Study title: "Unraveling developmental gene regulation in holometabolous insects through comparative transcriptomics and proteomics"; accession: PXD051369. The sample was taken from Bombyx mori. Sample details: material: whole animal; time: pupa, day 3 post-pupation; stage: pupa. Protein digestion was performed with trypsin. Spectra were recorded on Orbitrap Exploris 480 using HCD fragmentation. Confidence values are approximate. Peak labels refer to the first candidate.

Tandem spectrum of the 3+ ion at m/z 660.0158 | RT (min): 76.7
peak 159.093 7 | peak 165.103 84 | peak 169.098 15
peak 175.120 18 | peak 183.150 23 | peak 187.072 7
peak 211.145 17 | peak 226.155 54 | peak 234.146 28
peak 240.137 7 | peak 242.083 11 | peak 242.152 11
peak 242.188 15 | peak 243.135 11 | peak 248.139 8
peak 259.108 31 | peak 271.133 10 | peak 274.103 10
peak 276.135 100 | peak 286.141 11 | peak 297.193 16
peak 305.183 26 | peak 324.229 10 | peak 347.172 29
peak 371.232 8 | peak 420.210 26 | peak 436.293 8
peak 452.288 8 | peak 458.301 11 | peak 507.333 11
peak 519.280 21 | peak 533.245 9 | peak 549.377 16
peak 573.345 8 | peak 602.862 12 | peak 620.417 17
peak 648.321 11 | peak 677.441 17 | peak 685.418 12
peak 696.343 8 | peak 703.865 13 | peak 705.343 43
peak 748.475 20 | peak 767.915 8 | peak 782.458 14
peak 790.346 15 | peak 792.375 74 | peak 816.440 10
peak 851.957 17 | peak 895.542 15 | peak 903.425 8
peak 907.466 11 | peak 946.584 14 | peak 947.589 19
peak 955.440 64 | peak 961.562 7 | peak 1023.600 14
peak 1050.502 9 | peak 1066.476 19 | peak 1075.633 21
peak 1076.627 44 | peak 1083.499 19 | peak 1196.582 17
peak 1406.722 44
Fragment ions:
y2	234.146
y3	305.183
y4	420.210
y5	519.280
y6	648.321
y7	705.343
y8	792.375
y9	955.440
y10	1083.499
y11	1196.582
y13	1406.722
y13 2+	703.865
y14 2+	767.915
y15 2+	816.440
y16 2+	851.957
b2	276.135
b3	347.172
b7	782.458
b8	895.542
b9	1023.600
y10-NH3	1066.476
y10-H2O 2+	533.245
b2-NH3	259.108
b17-H2O 2+	907.466
a2	248.139
int(AP)	169.098
int(PI-CO)	183.150
int(GE)	187.072
int(PI)	211.145
int(PK)	226.155
int(LQ)	242.152
int(SGE)	274.103
int(GEV)	286.141
int(APK)	297.193
int(PIL)	324.229
int(PKPI)	436.293
int(PILQ)	452.288
int(PKPIL)	549.377
int(PKPILQ)	677.441
Likeliest peptide: FQAPKPILQYSGEVDASK 99%
Modified residues: none
Elemental formula: C90H140N22O28
Error: +2.4 ppm
Intensity explained: 69%
Cleavages seen: 14 of 17
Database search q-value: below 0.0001
Protein match: Carboxylic ester hydrolase (692374, B2ZDZ0)
Position in protein: 83-100
Taxon: Bombyx mori
Observed mass: 1977.026 Da
Stretches of unproven order: F1-Q2, P6-I7, S17-K18